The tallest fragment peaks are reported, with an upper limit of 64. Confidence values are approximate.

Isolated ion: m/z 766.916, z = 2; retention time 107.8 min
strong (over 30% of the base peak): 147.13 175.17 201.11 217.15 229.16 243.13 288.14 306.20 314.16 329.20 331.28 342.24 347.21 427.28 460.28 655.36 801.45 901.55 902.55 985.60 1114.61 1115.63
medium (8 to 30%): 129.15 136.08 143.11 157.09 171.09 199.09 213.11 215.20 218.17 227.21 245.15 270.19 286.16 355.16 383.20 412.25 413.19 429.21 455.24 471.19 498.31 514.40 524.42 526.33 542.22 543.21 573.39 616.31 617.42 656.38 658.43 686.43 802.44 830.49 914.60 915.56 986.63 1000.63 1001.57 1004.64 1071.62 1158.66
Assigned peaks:
y_2 +AK 218.17
y_3 +E 347.21
y_4 +I 460.28
y_5 +L 573.39
y_6 +L 686.43
y_7 +D 801.45
y_8 +L 914.60
y_9 +A 985.60
y_10 +E 1114.61
b_2 +SS 175.17
b_3 +M 306.20
y_1-H2O 129.15
y_3-H2O 329.20
b_2-H2O 157.09
b_3-H2O 288.14
a_11 1158.66
y_1 or a_2 147.13
y_7 isotope 802.44
y_9 isotope 986.63
Proposed peptide: SSMIEALDLLIEAK
Estimated confidence: 0.99
Mods: none
Molecular formula: C67H117N15O23S
Theoretical neutral mass: 1531.8167 Da

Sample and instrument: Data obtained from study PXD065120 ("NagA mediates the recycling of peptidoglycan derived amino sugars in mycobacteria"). The sample is from Mycolicibacterium smegmatis. Conditions of this sample: material: whole cells; medium: Middlebrook 7H9; time: mid-exponential phase (OD600 0.8); genotype: wild type. Peptides were generated by digestion with trypsin. MS instrument: Orbitrap Fusion. Fragment tolerance: 0.5 m/z.